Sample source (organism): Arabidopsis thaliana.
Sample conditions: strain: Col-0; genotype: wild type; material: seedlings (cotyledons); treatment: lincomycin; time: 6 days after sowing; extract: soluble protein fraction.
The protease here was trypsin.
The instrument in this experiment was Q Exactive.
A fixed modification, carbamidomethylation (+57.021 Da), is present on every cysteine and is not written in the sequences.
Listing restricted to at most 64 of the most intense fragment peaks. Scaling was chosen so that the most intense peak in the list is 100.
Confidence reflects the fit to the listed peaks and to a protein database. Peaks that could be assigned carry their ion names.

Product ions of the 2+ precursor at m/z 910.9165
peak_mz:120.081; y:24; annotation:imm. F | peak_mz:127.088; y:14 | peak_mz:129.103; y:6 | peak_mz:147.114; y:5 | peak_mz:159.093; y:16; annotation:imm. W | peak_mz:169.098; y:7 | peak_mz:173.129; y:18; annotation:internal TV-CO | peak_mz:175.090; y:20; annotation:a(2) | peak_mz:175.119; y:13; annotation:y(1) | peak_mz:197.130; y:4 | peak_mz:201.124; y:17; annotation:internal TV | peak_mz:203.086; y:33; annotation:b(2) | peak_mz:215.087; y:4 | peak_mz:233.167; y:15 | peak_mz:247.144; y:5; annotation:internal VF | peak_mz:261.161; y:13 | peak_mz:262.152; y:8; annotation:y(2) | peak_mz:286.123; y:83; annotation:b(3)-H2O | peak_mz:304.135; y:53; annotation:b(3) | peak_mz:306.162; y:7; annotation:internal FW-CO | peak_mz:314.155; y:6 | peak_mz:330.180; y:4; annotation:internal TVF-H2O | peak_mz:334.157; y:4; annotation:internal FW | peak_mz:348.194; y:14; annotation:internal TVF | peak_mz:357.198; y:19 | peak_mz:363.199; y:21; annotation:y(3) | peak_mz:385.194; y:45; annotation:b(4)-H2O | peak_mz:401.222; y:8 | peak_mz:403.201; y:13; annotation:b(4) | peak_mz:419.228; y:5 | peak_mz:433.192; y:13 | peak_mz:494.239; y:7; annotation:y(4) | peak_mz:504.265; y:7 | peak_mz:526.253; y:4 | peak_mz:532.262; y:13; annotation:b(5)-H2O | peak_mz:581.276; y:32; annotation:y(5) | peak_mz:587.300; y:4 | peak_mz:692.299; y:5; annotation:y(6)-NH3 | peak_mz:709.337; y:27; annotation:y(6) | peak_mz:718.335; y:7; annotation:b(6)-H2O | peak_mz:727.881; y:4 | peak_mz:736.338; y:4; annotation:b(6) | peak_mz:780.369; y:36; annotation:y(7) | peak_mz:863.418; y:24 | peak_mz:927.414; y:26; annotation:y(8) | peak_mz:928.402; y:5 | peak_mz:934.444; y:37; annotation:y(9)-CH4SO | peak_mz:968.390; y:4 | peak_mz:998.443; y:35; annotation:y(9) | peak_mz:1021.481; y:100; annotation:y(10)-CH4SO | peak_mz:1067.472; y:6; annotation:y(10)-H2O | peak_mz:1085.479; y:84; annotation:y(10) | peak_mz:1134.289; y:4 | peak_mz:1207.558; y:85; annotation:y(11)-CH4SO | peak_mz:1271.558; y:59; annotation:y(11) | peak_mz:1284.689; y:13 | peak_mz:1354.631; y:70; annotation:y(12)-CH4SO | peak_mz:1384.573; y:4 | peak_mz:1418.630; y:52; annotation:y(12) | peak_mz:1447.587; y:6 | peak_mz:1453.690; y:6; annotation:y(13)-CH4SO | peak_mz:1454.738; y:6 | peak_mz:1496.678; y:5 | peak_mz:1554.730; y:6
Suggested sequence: AMTVFWSAM[+15.9949]AQSMTSR
Confidence: confident
Next best: none found
Elemental formula: C77H121N21O24S3 | Precursor error: +7.1 ppm | Backbone bonds with an ion: 14 of 15 | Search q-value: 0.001 | Precursor neutral mass: 1819.818 Da | Order taken from the database: A1-M2